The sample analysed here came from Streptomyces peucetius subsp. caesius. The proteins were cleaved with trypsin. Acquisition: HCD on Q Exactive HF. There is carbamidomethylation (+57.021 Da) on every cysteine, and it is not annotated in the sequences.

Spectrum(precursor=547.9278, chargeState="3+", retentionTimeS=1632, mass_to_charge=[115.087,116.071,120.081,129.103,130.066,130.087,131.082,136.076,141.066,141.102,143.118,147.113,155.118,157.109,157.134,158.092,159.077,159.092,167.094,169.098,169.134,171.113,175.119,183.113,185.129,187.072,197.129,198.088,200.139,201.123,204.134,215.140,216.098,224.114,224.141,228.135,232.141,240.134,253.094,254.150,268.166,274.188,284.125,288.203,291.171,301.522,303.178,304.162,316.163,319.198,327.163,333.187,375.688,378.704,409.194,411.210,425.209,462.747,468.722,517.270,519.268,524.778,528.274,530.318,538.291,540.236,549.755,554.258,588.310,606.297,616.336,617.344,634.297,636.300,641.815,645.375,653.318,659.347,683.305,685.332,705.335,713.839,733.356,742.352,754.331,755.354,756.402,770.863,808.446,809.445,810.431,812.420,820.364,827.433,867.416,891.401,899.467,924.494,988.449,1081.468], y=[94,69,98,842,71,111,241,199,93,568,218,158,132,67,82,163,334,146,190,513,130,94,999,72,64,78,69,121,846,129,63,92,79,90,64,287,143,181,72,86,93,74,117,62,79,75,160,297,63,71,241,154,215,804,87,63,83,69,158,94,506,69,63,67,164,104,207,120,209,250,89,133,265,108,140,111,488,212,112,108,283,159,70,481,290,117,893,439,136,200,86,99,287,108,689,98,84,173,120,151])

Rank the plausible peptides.
TGGGSALSMQYREER - 0.99

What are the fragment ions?
a2 131.082
imm Y 136.076
b2-H2O 141.066
y1-H2O 157.109
y1-NH3 158.092
b2 159.077
y1 175.119
b3-H2O 198.088
b3 216.098
y2 304.162
y8²⁺ 549.755
y9²⁺ 606.297
y10²⁺ 641.815
y11²⁺ 685.332
y12-NH3²⁺ 705.335
y12²⁺ 713.839
y13²⁺ 742.352
y14²⁺ 770.863
y8-NH3 1081.468

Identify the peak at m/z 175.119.
The peak at m/z 175.119 comes from y1, that is, the last residue (R), charge 1+.